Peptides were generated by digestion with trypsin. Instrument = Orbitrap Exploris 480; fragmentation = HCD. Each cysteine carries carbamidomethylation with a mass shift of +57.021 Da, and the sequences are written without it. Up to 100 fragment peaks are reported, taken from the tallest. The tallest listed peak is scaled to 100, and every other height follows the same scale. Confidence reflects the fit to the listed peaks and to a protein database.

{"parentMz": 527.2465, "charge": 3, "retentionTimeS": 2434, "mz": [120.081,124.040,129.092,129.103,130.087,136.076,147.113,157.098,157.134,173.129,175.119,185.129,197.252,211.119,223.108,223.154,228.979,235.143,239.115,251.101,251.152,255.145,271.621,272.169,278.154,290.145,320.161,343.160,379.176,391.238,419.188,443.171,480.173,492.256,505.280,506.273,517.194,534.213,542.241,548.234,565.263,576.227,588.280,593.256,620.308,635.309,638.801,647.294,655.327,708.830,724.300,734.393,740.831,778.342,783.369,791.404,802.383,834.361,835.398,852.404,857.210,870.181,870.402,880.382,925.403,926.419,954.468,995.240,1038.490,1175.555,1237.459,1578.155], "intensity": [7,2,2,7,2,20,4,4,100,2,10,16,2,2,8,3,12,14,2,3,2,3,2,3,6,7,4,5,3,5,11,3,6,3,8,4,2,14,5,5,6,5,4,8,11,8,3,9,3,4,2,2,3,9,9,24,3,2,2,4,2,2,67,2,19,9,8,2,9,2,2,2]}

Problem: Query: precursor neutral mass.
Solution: Taking the proton mass 1.00728 off the m/z and then multiplying by 3 gives 1578.718 Da.

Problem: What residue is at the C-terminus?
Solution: Residue: arginine (R).

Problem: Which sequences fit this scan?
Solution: VGM[+15.9949]THIFMIDEDR
Posterior probability: 0.99

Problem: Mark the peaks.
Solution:
- 120.081: immonium F
- 129.103: a2+
- 157.098: b2+
- 175.119: y1+
- 271.621: b5++
- 290.145: y2+
- 419.188: y3+
- 443.171: int GM[+15.9949]TH
- 517.194: y4-NH3+
- 534.213: y4+
- 542.241: b5+
- 588.280: y9++
- 638.801: y10++
- 647.294: y5+
- 655.327: b6+
- 708.830: y12-CH4SO++
- 740.831: y12++
- 778.342: y6+
- 802.383: b7+
- 925.403: y7+
- 1038.490: y8+
- 1175.555: y9+
Probably mixed in: AISYDNLMK, 2+, precursor 527.76. Ions: y1+ 147.113, b2+ 185.129, y2+ 278.154, y3+ 391.238, y4+ 505.280, y5+ 620.308, y6+ 783.369, y7+ 870.402